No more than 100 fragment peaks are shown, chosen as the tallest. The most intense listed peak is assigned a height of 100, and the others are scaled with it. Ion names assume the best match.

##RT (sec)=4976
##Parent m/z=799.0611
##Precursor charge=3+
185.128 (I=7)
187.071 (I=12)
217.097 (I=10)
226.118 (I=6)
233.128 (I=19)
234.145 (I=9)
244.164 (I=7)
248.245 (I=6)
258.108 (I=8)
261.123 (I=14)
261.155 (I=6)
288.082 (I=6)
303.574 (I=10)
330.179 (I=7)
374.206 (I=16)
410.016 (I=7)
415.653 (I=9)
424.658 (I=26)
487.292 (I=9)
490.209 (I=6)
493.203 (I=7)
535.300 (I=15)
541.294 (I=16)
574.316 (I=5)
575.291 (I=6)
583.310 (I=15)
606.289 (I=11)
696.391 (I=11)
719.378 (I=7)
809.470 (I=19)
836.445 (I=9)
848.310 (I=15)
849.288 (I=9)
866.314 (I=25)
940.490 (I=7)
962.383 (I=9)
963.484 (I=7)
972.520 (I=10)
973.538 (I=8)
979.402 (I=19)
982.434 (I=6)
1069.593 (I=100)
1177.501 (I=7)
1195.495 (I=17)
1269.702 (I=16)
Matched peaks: 234.145 (y2), 583.310 (y5), 696.391 (y6), 809.470 (y7), 1069.593 (y9), 535.300 (y9^2+), 1269.702 (y11), 258.108 (b2), 866.314 (b8), 979.402 (b9), 848.310 (b8-18), 849.288 (b8-17), 962.383 (b9-17), 1195.495 (b11-18), 187.071 (EG internal), 233.128 (PY-28 internal), 261.123 (PY internal), 374.206 (IPY internal), 487.292 (IPYI internal)
Putative peptide: QEGETSSM(+15.99)IFSIPYIISYVSK
Confidence: 90%
Next best: -
PTMs: oxidation on M8; Formula: C108H167N23O36S; Error: -2.1 ppm; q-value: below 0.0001; Source protein: Oxaloacetate tautomerase FAHD1, mitochondrial (FAHD1, Q2HJ98); Residues: 155-175; Taxon: Bos taurus; Precursor neutral mass: 2394.161 Da

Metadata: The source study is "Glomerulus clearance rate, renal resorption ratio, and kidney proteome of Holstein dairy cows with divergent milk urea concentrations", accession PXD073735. Material from Bos taurus was analysed. Sample conditions: strain: German Holstein; material: kidney cortex and medulla; medium: total mixed ration, 15% crude protein. The protease here was trypsin. Mass spectrometer used: Q Exactive HF.